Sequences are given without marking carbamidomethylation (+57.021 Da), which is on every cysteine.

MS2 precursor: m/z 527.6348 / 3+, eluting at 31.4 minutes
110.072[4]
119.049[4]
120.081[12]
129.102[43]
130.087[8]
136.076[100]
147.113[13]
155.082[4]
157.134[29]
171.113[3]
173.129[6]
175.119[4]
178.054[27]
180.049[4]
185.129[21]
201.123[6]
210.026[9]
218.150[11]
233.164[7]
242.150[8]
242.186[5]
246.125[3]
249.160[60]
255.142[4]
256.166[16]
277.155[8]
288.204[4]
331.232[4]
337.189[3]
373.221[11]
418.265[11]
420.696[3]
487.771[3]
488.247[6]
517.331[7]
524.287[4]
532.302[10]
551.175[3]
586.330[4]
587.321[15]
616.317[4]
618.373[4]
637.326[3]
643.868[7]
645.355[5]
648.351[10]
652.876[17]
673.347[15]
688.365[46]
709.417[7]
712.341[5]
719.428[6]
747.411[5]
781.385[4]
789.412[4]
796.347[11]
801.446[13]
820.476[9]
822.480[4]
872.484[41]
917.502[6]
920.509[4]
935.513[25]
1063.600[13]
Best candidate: YLGAIKDTTTVSLAK
Confidence: confident
Other candidates: none found
Formula: C71H121N17O23
Calculated mass: 1579.8821 Da
Precursor mass error: +0.3 ppm
Matched intensity: 56%
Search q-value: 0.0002
Neutral mass: 1579.883 Da
Identified fragments:
129.10 → y1-H2O
130.09 → y1-NH3
136.08 → Imm-Y
147.11 → y1
157.13 → internal-AI-CO
171.11 → internal-LG
185.13 → internal-AI
201.12 → y2-NH3
218.15 → y2
242.15 → internal-LGA
242.19 → internal-IK
249.16 → a2
277.16 → b2
331.23 → y3
418.27 → y4
517.33 → y5
532.30 → y10++
643.87 → y13-H2O++
652.88 → y13++
709.42 → y14++
719.43 → y7
820.48 → y8
917.50 → y9-H2O
935.51 → y9
1063.60 → y10

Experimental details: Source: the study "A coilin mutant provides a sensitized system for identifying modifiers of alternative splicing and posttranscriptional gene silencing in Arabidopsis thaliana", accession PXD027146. The sample derives from Arabidopsis thaliana. The sample: strain: Col-0; material: seedlings; time: 2 weeks old. Enzyme used for proteolysis: trypsin. Spectra were recorded on Q Exactive using HCD fragmentation.